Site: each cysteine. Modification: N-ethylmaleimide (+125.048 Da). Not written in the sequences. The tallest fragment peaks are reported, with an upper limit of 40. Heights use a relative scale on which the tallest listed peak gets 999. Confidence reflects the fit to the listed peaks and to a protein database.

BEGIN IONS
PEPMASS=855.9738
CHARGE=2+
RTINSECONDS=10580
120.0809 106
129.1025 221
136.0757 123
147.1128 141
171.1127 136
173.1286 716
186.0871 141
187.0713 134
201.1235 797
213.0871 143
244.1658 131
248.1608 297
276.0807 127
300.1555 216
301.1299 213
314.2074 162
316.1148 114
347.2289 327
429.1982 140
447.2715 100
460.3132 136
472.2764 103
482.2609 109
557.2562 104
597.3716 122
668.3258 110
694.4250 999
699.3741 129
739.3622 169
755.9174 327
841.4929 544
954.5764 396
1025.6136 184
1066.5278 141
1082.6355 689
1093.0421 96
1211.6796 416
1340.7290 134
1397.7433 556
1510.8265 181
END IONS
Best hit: SILGEEGALFPHIVTK
Match probability: 0.99
PTMs: none
Molecular formula: C79H127N19O23
Error: -1.3 ppm
Share of listed intensity explained: 87%
Bonds covered: 14 of 15
Measured neutral mass: 1709.933 Da
Residues the ladder does not order: S1-I2
Explained peaks: 694.43 -> y6+, 201.12 -> b2+, 173.13 -> a2+, 1082.64 -> y10+, 1397.74 -> y13+, 841.49 -> y7+, 1211.68 -> y11+, 954.58 -> y8+, 347.23 -> y3+, 755.92 -> y14++, 248.16 -> y2+, 129.10 -> y1-H2O+, 300.16 -> LGE internal, 1025.61 -> y9+, 1510.83 -> y14+, 739.36 -> b8-H2O+, 314.21 -> b3+, 147.11 -> y1+, 429.20 -> LGEE internal, 460.31 -> y4+, 171.11 -> LG internal, 187.07 -> GE internal, 1340.73 -> y12+, 699.37 -> y13++, 597.37 -> y5+, 316.11 -> GEE internal, 668.33 -> b7-H2O+, 482.26 -> b5-H2O+, 120.08 -> Imm-F, 447.27 -> PHIV internal

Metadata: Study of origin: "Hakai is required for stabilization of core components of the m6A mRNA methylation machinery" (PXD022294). Material from Drosophila melanogaster was analysed. Sample details: strain: S2R+; material: cells; genotype: control knockdown (lacZ dsRNA). Proteolysis: trypsin. Data were collected with HCD fragmentation on Q Exactive Plus.